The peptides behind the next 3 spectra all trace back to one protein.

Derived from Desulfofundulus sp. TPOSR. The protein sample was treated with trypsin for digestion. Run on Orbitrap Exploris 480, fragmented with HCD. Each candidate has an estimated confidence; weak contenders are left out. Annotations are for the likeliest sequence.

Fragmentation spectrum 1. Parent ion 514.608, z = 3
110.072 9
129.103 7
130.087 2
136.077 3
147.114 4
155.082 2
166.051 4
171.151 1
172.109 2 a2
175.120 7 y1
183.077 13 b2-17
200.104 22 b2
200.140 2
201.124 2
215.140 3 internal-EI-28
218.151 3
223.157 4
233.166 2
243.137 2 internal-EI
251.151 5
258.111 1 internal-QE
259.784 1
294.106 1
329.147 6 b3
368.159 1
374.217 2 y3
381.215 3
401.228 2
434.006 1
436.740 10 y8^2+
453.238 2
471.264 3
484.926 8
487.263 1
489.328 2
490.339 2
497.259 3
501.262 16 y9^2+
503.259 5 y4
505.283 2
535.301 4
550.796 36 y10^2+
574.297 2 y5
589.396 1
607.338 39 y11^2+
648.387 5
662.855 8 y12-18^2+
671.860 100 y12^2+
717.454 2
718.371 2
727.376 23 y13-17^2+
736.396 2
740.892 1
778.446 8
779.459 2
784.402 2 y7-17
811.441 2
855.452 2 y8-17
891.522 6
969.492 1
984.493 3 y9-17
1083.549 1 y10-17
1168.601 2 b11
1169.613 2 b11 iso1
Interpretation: AQEIVEAARAEAQR (prob. 99%)
Apparently also in the isolation window: HLGNILYAK, 2+, precursor 514.80. Ions: y1 147.114, y2 218.151, b2 251.151, y3 381.215, b5 535.301, b6 648.387, y7 778.446

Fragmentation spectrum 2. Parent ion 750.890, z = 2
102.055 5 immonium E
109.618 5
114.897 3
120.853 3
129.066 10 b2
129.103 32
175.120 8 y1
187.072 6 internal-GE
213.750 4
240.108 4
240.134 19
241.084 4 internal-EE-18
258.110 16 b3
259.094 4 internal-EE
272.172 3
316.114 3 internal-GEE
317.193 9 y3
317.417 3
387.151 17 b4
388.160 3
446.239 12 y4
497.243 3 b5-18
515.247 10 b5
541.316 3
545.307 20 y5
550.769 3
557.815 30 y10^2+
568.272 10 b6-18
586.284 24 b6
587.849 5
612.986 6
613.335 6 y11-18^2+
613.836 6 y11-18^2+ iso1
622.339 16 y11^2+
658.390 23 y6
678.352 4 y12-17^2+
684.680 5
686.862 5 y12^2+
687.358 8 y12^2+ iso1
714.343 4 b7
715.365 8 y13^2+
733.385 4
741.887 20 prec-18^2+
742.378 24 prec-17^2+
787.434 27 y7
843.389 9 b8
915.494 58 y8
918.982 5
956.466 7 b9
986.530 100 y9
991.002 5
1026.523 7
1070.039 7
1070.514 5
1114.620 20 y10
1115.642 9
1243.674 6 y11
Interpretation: AGEEKAQEIVEAAR (prob. 99%)

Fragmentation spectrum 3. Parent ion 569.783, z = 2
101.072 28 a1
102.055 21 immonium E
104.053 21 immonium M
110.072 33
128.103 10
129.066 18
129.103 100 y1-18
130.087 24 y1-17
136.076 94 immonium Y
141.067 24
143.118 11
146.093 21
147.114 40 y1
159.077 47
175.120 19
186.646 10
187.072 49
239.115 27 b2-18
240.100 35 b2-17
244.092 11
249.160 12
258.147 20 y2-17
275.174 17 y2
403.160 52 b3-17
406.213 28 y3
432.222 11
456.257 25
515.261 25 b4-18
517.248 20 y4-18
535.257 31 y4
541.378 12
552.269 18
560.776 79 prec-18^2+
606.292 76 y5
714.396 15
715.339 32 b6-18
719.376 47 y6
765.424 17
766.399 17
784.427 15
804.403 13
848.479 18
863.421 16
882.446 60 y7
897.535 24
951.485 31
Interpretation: QQYLAEMQK (prob. 99%)

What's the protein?
ATP synthase subunit b (atpF, A0A1M6HP03, Desulfofundulus thermosubterraneus).

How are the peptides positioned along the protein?
QQYLAEMQK (62-70), AGEEKAQEIVEAAR (85-98), AQEIVEAARAEAQR (90-103).

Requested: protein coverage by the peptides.
covered=28; length=164 residues; coverage=17%